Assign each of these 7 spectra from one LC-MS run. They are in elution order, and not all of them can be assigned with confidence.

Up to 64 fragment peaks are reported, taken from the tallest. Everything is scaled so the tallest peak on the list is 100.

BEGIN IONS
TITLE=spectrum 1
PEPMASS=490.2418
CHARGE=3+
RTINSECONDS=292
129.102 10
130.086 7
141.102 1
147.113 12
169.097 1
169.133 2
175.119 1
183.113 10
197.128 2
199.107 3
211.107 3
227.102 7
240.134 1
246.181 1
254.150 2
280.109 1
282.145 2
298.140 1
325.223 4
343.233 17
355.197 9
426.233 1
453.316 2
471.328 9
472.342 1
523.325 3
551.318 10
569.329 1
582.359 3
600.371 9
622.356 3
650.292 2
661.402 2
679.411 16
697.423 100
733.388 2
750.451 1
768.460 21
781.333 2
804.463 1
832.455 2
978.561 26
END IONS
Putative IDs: {"C[Carbamidomethyl]FLMAC[Carbamidomethyl]EKPGKK": "about even, 45%", "KPEAPEAPC[Carbamidomethyl]PTGSK": "less likely, 10%", "something unlisted": "about even, 45%"}
The evidence is split between these peptides.
Annotated peaks for the first candidate: y1-H2O = 129.10, y1-NH3 = 130.09, y1 = 147.11, a2 = 280.11

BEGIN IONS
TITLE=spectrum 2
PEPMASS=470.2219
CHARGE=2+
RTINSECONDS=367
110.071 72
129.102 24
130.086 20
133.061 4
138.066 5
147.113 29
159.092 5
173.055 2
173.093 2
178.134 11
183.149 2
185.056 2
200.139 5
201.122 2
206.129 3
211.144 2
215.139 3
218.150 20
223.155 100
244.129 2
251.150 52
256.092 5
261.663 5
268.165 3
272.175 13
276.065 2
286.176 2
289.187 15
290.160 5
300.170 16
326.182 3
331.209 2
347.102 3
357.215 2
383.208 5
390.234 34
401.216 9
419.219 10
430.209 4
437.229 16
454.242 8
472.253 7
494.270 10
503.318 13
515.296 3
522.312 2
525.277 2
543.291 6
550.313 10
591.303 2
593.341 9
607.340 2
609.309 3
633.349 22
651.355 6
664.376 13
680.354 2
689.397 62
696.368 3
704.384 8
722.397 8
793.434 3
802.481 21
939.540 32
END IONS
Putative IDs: {"DC[Carbamidomethyl]AVYVGR": "about even, 55%", "something unlisted": "about even, 45%"}
Annotated peaks: b2 = 276.07, y3 = 331.21, b3 = 347.10, y4 = 494.27, y5 = 593.34, y6 = 664.38

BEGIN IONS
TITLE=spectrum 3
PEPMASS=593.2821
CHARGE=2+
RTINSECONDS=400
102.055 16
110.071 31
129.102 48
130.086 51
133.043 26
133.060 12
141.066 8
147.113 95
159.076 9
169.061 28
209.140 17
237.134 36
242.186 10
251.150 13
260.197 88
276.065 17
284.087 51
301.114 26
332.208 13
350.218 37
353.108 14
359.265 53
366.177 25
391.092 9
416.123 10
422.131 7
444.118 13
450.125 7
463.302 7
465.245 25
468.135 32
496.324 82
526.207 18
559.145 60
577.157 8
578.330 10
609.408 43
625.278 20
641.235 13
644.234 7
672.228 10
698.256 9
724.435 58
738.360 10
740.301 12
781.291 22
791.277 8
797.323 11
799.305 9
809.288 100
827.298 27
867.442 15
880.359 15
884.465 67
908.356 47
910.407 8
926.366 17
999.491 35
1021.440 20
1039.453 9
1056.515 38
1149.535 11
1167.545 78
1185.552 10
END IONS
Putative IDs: no confident match

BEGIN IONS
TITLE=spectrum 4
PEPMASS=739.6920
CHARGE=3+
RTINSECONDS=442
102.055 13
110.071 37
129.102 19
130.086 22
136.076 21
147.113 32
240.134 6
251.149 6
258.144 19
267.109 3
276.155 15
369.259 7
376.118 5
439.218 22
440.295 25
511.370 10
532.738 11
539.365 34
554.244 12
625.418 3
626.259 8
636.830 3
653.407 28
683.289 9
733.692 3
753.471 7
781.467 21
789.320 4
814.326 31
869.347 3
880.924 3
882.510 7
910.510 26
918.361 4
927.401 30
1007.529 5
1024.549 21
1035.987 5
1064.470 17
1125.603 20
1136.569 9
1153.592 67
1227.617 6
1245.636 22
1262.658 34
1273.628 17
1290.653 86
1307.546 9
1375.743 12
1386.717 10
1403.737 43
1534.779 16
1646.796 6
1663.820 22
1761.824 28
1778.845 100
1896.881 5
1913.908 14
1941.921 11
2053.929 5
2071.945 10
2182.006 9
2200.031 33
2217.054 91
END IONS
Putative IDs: unassigned

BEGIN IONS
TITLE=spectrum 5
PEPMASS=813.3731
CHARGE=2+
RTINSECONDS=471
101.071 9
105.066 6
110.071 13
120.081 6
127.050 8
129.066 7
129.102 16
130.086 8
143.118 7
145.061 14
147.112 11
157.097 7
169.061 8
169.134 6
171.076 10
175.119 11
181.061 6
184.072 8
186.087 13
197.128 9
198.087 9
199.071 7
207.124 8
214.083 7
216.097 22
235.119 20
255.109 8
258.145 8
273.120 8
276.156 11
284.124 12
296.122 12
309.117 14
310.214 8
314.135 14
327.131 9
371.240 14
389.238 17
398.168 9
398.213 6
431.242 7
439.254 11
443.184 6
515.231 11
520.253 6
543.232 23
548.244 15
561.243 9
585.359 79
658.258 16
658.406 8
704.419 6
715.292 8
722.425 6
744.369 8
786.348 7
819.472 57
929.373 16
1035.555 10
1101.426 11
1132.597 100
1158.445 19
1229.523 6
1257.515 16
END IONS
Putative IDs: unknown

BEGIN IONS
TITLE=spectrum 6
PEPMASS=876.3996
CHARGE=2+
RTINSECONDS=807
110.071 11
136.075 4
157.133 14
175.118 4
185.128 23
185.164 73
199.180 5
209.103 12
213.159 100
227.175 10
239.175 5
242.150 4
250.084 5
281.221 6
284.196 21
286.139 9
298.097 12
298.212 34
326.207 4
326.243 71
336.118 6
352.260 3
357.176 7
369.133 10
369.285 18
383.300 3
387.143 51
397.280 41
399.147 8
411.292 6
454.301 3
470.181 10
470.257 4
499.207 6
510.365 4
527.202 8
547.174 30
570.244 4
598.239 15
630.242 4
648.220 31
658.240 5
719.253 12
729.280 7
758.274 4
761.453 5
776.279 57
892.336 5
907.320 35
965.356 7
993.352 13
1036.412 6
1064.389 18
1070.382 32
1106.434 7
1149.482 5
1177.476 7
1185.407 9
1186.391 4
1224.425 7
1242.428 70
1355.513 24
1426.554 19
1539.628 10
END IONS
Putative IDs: no peptide assigned

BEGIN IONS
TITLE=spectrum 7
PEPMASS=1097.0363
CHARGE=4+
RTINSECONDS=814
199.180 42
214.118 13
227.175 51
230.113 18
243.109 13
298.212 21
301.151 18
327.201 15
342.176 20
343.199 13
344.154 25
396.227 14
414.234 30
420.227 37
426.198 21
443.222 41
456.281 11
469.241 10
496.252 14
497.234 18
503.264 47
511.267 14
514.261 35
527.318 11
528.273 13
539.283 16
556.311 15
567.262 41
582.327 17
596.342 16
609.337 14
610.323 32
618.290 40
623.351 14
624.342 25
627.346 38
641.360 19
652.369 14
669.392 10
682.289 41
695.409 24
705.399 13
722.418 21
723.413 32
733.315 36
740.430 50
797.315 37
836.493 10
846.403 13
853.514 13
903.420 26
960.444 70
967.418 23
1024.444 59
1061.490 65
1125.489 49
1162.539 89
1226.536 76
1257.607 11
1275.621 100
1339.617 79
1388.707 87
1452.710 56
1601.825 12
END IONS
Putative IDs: none found

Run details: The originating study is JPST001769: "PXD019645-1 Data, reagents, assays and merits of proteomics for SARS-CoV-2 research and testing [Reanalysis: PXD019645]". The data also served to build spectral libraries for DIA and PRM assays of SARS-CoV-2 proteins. Proteins were digested with trypsin. Instrument | Orbitrap Fusion Lumos.